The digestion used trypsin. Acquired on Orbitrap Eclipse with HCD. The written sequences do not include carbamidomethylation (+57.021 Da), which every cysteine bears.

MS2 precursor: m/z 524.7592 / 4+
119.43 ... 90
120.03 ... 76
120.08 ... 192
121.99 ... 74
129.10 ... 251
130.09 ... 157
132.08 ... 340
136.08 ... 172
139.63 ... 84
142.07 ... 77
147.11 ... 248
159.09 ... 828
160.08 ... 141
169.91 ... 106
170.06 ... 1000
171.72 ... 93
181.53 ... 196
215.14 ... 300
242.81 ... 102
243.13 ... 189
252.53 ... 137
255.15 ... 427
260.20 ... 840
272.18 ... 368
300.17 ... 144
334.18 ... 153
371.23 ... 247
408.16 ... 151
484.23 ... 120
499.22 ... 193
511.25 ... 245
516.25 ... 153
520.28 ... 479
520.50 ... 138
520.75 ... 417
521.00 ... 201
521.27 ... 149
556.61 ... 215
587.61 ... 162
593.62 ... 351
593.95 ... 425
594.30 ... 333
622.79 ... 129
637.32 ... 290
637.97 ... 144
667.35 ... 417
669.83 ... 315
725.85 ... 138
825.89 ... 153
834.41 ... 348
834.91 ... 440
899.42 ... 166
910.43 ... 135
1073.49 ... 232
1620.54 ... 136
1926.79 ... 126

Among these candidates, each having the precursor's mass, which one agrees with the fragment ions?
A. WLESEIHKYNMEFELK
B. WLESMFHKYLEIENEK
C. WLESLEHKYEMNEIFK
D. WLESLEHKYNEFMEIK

D.

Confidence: 0.99
Identified fragments:
147.11: y1
260.20: y2
520.28: y4
667.35: y5
334.18: y5(2+)
910.43: y7
1073.49: y8
669.83: y10(2+)
834.41: y13(2+)
556.61: y13(3+)
637.32: y15(3+)
300.17: b2
516.25: b4
129.10: y1-H2O
130.09: y1-NH3
371.23: y3-H2O
725.85: y11-NH3(2+)
825.89: y13-NH3(2+)
272.18: a2
520.50: precursor-NH3(4+)
215.14: int LE-CO
243.13: int LE
120.08: immonium F
136.08: immonium Y
159.09: immonium W
834.91: y13(2+) isotope